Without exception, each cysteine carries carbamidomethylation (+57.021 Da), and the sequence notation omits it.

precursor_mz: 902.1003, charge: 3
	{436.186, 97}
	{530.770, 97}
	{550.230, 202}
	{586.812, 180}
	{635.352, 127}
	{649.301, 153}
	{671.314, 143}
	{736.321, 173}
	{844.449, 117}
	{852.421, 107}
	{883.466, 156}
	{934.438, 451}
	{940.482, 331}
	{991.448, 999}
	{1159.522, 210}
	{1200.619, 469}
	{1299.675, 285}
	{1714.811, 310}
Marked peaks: none made
Match: no confident match

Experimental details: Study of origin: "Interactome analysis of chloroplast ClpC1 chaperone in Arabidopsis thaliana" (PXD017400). Sample: Arabidopsis thaliana. Digestion protease: trypsin. The spectra were recorded on Q Exactive.